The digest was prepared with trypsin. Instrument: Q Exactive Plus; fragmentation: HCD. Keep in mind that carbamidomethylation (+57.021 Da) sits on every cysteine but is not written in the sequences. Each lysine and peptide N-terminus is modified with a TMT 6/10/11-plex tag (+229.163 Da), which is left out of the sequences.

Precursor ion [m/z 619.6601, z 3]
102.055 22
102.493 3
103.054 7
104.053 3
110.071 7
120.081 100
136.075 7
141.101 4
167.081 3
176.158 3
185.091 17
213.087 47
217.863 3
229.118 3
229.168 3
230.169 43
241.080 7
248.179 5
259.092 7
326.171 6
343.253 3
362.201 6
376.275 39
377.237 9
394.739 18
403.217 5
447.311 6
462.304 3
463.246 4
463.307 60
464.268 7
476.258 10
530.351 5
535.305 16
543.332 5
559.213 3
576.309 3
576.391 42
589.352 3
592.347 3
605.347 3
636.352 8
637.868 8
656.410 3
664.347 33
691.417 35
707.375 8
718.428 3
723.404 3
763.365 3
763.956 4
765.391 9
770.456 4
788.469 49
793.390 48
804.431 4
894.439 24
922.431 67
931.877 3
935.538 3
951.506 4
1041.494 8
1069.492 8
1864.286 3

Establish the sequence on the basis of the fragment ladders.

Neutral precursor mass: 1855.958 Da, from m/z 619.6601 at charge 3+.

y-ion series, C-terminus onward, starting at 19.018 (water plus a proton):
y1 376.275: +357.257 = K(+229.16)
y2 463.307: +87.032 = S
y3 576.391: +113.084 = L/I
y4 691.417: +115.026 = D
y5 788.469: +97.052 = P
y6 935.538: +147.069 = F
From the last y ion up to MH+: 921.43 = a gap, left open

The b series is read from the N-terminus and starts from a proton (1.007):
b1 377.237: +376.230 = F with the terminal +229.16
b2 464.268: +87.031 = S
b3 535.305: +71.037 = A
b4 664.347: +129.042 = E
b5 793.390: +129.043 = E
b6 922.431: +129.041 = E
b7 1069.492: +147.061 = F

The assignment is FSAEEEFPDLSK, and calculation gives its mass as 1855.961 Da. The ladders do not distinguish L from I.

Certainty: 0.99
Assignments:
376.275	y1
463.307	y2
576.391	y3
691.417	y4
788.469	y5
394.739	y5^2
935.538	y6
377.237	b1
464.268	b2
535.305	b3
664.347	b4
793.390	b5
922.431	b6
1069.492	b7
770.456	y5-H2O
636.352	a4
765.391	a5
894.439	a6
185.091	int(PD-CO)
213.087	int(PD)
229.118	int(DL)
241.080	int(EE-H2O)
259.092	int(EE)
326.171	int(PDL)
102.055	imm. E
120.081	imm. F
230.169	tag ion